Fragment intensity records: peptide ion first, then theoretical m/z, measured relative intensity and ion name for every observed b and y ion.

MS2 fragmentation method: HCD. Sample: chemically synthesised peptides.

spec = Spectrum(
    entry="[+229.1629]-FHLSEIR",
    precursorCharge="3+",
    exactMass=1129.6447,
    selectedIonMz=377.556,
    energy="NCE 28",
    peak_list=[
    (175.1190, 12, "y1"),
    (257.6524, 35, "b2++"),
    (288.2030, 40, "y2"),
    (309.1845, 2, "y5++"),
    (314.1944, 8, "b3++"),
    (357.7104, 10, "b4++"),
    (377.2386, 40, "b1"),
    (377.7140, 3, "y6++"),
    (417.2456, 16, "y3"),
    (422.2318, 4, "b5++"),
    (504.2776, 100, "y4"),
    (514.2975, 90, "b2"),
    (617.3617, 28, "y5")
]
)

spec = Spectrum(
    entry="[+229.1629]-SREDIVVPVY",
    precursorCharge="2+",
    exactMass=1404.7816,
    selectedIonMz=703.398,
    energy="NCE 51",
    peak_list=[
    (182.0812, 6, "y1"),
    (281.1496, 6, "y2"),
    (317.2022, 8, "b1"),
    (415.7321, 9, "b5++"),
    (465.2663, 6, "b6++"),
    (473.3033, 6, "b2"),
    (602.3459, 8, "b3"),
    (717.3729, 100, "b4"),
    (830.4570, 17, "b5"),
    (929.5254, 6, "b6")
]
)

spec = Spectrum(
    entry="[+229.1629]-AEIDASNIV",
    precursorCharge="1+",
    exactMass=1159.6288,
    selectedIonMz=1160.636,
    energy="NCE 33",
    peak_list=[
    (301.2073, 14, "b1"),
    (430.2499, 51, "b2"),
    (543.3340, 23, "b3"),
    (658.3609, 100, "b4"),
    (729.3980, 32, "b5"),
    (816.4301, 31, "b6"),
    (930.4730, 60, "b7"),
    (1043.5570, 26, "b8")
]
)

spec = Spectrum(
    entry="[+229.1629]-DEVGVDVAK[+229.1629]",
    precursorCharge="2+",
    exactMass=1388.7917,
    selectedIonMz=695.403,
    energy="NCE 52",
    peak_list=[
    (345.1971, 100, "b1"),
    (376.2757, 20, "y1"),
    (447.3128, 12, "y2"),
    (474.2397, 67, "b2"),
    (546.3813, 6, "y3"),
    (573.3082, 14, "b3"),
    (630.3297, 21, "b4"),
    (661.4082, 2, "y4"),
    (729.3980, 3, "b5"),
    (817.4981, 1, "y6"),
    (844.4250, 15, "b6")
]
)

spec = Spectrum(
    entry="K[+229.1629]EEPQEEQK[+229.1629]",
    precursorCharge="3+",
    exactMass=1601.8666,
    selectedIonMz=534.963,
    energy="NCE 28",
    peak_list=[
    (244.1575, 3, "b2++"),
    (252.6708, 5, "y2++"),
    (308.6788, 3, "b3++"),
    (357.2052, 4, "b4++"),
    (376.2757, 31, "y1"),
    (421.2345, 14, "b5++"),
    (485.7558, 53, "b6++"),
    (487.3078, 32, "b2"),
    (494.2691, 68, "y6++"),
    (504.3343, 38, "y2"),
    (550.2771, 19, "b7++"),
    (614.3064, 6, "b8++"),
    (616.3503, 100, "b3"),
    (633.3769, 34, "y3"),
    (762.4195, 32, "y4"),
    (841.4617, 12, "b5"),
    (970.5043, 4, "b6")
]
)

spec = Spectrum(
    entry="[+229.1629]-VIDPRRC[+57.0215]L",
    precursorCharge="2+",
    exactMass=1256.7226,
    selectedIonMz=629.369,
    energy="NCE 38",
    peak_list=[
    (329.2386, 9, "b1"),
    (351.1974, 10, "y5++"),
    (442.3227, 5, "b2"),
    (448.2337, 6, "y3"),
    (483.8059, 6, "b6++"),
    (557.3496, 100, "b3"),
    (701.3875, 49, "y5")
]
)

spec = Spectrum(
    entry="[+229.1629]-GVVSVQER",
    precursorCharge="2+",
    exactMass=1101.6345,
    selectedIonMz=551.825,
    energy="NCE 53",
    peak_list=[
    (175.1190, 100, "y1"),
    (287.1917, 61, "b1"),
    (304.1616, 11, "y2"),
    (386.2601, 96, "b2"),
    (432.2201, 6, "y3"),
    (485.3285, 63, "b3"),
    (531.2885, 4, "y4"),
    (572.3605, 61, "b4"),
    (618.3206, 4, "y5"),
    (671.4290, 3, "b5"),
    (717.3890, 3, "y6")
]
)

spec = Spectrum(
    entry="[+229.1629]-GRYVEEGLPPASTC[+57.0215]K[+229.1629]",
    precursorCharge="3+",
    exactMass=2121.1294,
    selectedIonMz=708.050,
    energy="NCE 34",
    peak_list=[
    (222.1500, 1, "b2++"),
    (268.6568, 2, "y2++"),
    (319.1807, 1, "y3++"),
    (376.2757, 11, "y1"),
    (417.7372, 5, "b5++"),
    (443.2928, 1, "b2"),
    (446.7416, 22, "y6++"),
    (482.2585, 8, "b6++"),
    (495.2680, 100, "y7++"),
    (510.7692, 26, "b7++"),
    (536.3064, 12, "y2"),
    (567.3113, 28, "b8++"),
    (615.8376, 19, "b9++"),
    (637.3541, 10, "y3"),
    (664.3640, 3, "b10++"),
    (699.8826, 4, "b11++"),
    (709.3633, 2, "y11++"),
    (724.3861, 18, "y4"),
    (743.3986, 2, "b12++"),
    (795.4232, 11, "y5"),
    (834.4671, 2, "b5"),
    (892.4760, 27, "y6"),
    (963.5097, 3, "b6"),
    (989.5287, 13, "y7"),
    (1020.5312, 10, "b7"),
    (1133.6152, 17, "b8")
]
)